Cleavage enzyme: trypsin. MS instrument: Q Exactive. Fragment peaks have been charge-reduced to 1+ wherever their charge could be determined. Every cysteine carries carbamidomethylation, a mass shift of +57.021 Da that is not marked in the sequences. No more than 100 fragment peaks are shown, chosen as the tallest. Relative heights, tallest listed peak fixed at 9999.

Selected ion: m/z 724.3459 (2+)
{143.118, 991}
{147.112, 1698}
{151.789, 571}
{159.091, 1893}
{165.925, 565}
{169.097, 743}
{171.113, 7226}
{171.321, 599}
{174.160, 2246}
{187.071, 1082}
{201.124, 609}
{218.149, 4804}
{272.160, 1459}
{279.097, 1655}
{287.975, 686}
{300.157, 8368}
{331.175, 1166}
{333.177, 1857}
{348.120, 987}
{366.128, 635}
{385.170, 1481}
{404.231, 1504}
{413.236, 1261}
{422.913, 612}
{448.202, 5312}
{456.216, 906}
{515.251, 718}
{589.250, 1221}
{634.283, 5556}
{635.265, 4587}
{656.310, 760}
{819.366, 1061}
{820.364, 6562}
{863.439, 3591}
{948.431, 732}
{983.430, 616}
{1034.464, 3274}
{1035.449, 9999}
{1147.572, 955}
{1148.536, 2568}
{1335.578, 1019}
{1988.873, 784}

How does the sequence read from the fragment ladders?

Precursor m/z 724.3459 at 2+ works out to 1446.677 Da neutral mass.

y ions: C-terminus first, starting mass water plus a proton (19.018):
y1 147.112: +128.094 = K
y2 218.149: +71.037 = A
y3 333.177: +115.028 = D
y4 448.202: +115.025 = perhaps D
y5 634.283: +186.081 = W
y6 820.364: +186.081 = W
y7 948.431: +128.067 = Q
y8 1035.449: +87.018 = S
y9 1148.536: +113.087 = L/I
Subtract the last y ion from the whole peptide (MH+): 299.15 = tentatively L/I + W, order unknown

The b series is read from the N-terminus and starts from a proton (1.007):
b2 171.113: +170.106 = tentatively A + V, or G + L/I, order unknown
b3 300.157: +129.044 = E
b4 413.236: +113.079 = L/I

Result: (170.106 Da)ELSQWW(115.025 Da)DAK, incomplete where a mass is shown. Read L as L or I.

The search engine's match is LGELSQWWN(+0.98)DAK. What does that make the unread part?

170.106: LG, 170.106 by calculation
115.025: N(+0.98), 115.027 by calculation
The whole peptide comes to 1446.678 Da, against 1446.677 measured.

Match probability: 0.99
Marked peaks: y8 1035.449, b3 300.157, b2 171.113, y6 820.364, y5 634.283, y4 448.202, y2 218.149, y9 1148.536, immonium W 159.091, y3 333.177, y1 147.112, a3 272.160, b4 413.236, int. GE 187.071, a2 143.118, y7 948.431, y2-NH3 201.124